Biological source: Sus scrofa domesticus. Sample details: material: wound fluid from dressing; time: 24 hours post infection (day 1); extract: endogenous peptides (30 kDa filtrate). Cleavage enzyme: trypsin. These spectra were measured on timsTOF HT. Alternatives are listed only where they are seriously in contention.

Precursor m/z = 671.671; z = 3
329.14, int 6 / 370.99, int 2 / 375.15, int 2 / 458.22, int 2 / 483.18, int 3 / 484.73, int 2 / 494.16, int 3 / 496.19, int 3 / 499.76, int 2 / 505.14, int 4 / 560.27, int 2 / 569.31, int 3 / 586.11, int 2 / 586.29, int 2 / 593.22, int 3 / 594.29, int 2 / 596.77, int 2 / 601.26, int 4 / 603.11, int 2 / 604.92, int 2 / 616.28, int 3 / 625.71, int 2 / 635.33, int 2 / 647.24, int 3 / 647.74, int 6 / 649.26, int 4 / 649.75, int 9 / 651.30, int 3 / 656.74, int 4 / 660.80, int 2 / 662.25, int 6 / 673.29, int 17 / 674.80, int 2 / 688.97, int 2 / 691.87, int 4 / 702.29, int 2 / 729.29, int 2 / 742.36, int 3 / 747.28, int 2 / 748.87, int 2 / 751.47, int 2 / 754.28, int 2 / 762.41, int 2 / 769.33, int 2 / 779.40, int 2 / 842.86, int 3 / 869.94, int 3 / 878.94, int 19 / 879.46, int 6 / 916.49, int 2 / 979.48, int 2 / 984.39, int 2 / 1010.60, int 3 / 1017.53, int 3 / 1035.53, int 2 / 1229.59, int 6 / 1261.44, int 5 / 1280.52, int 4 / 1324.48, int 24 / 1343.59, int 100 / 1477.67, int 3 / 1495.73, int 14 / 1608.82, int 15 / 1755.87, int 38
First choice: AWFIDNEEQEYIKTVK
Estimated probability: 0.55
Lower-ranked matches: anything else (prob. 0.45)
Measured neutral mass: 2011.991 Da
Fragment annotation:
ion	m/z
y6	751.47
y9^2+	569.31
y12	1495.73
y13	1608.82
y14	1755.87
y14-NH3^2+	869.94